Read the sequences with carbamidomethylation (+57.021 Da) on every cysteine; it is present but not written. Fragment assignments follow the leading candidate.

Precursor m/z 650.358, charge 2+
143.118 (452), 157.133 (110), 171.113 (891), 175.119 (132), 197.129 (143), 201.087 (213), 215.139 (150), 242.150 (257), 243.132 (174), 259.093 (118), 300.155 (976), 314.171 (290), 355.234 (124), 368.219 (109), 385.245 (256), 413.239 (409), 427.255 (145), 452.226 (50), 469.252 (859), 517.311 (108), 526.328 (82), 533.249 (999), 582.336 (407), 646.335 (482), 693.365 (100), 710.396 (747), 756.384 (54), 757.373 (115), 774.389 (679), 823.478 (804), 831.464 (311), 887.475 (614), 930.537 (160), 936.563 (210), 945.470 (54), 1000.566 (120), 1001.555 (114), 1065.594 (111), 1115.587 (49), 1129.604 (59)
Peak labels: 143.12 (a(2)), 171.11 (b(2)), 175.12 (y(1)), 201.09 (int AE), 215.14 (int EI-CO), 242.15 (int LQ), 243.13 (int EI), 300.16 (b(3)), 314.17 (int AEI), 355.23 (int ILQ), 385.25 (a(4)), 413.24 (b(4)), 427.26 (int AEIL), 469.25 (y(4)-CH4SO), 526.33 (b(5)), 533.25 (y(4)), 582.34 (y(5)-CH4SO), 646.34 (y(5)), 710.40 (y(6)-CH4SO), 757.37 (y(6)-NH3), 774.39 (y(6)), 823.48 (y(7)-CH4SO), 887.48 (y(7)), 936.56 (y(8)-CH4SO), 1000.57 (y(8)), 1129.60 (y(9))
ID: VAEILQLPNM[+15.9949]R (prob. 0.99)
Modifications: oxidation on M10
Elemental formula: C56H98N16O17S
Backbone bonds with an ion: 7 of 10
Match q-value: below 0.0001
Organism: Drosophila melanogaster
Neutral mass: 1298.701 Da

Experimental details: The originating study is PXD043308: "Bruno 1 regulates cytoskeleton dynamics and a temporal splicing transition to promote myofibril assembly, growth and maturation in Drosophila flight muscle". Sample source (organism): Drosophila melanogaster. Protease used: trypsin. MS instrument: Q Exactive HF | fragmentation: HCD.